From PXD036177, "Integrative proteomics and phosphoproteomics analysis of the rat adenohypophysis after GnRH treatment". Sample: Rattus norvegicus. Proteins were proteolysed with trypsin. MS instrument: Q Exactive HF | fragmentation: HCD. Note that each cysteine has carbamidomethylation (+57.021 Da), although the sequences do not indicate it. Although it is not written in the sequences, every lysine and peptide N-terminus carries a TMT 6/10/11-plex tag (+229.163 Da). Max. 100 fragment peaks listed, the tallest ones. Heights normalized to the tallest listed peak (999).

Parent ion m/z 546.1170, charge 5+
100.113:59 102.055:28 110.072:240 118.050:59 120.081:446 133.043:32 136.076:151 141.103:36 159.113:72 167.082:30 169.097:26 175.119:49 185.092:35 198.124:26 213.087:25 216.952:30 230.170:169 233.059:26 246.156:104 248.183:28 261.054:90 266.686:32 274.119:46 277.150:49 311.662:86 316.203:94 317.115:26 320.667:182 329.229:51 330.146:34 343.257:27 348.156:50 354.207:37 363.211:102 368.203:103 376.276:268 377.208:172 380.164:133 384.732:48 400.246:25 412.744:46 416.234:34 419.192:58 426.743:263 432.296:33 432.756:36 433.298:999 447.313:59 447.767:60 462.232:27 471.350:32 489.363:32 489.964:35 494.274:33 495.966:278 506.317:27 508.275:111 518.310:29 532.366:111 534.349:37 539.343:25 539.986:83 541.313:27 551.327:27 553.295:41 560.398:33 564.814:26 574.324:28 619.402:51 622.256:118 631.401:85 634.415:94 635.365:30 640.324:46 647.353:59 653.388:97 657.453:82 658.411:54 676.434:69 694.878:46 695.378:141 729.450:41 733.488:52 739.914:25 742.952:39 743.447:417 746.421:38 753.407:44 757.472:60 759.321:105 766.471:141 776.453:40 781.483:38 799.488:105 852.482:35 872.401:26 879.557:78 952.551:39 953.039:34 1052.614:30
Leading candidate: GEHSIVYLKPSYAFGSVGK
Certainty: 99%
Chemical formula: C119[13C]12H203N26[15N]3O33 | Backbone bonds with an ion: 14 of 18 | Taxon: Rattus norvegicus | Observed mass: 2725.549 Da | Stretches of unproven order: G1-E2, P10-Y12, F14-G15
What each peak is:
immonium E	102.06
immonium H	110.07
immonium F	120.08
immonium Y	136.08
int. PS-H2O	167.08
int. PS	185.09
tag ion	230.17
y3++	266.69
b3++	277.15
b4-H2O++	311.66
b4++	320.67
int. PSY-H2O	330.15
int. PSY	348.16
b5-H2O++	368.20
y1+	376.28
b5++	377.21
b2+	416.23
int. PSYA	419.19
b6++	426.74
y2+	433.30
y7++	447.77
int. LK	471.35
b9+++	495.97
b7++	508.28
y3+	532.37
b3+	553.30
b8++	564.81
y4+	619.40
int. YLK	634.42
b13+++	635.37
b4+	640.32
y5-H2O+	658.41
b9++	743.45
b5+	753.41
b6+	852.48
b13++	952.55
Another precursor seems to contribute: YLFLIHCEGTR (3+, m/z 546.63): y1+ 175.12, y4+ 462.23, b2+ 506.32, b3+ 653.39, y6+ 759.32, b4+ 766.47, y7+ 872.40, b5+ 879.56